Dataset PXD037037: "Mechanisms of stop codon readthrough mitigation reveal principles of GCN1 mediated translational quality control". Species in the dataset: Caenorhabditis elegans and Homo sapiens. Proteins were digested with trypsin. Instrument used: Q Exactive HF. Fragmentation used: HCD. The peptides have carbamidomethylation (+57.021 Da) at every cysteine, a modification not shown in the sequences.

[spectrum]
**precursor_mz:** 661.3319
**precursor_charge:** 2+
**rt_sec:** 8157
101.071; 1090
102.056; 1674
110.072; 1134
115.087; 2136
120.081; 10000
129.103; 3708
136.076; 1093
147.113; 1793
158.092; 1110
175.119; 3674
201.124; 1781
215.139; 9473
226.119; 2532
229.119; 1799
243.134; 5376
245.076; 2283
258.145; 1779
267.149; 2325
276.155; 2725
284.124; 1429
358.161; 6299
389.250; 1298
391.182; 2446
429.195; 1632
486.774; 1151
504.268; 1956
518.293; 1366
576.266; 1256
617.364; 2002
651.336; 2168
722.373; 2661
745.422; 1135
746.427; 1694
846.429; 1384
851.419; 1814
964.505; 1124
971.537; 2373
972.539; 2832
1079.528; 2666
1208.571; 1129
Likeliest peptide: IEDLEAFLN[+0.9840]EK
Match confidence: 99%
Modified residues: deamidation on N9; Calculated monoisotopic mass: 1320.6449 Da; Mass error: +3.3 ppm; Residues whose order the peaks leave open: none
Matched peaks:
| m/z | ion |
|---|---|
| 120.081 | F immonium |
| 215.139 | a2 |
| 358.161 | b3 |
| 243.134 | b2 |
| 129.103 | y1-H2O |
| 276.155 | y2 |
| 1079.528 | y9 |
| 722.373 | y6 |
| 391.182 | y3 |
| 245.076 | int ED |
| 651.336 | y5 |
| 504.268 | y4 |
| 851.419 | y7 |
| 229.119 | int DL |
| 147.113 | y1 |
| 201.124 | int DL-CO |
| 258.145 | y2-H2O |
| 102.056 | E immonium |
| 1208.571 | y10 |
| 964.505 | y8 |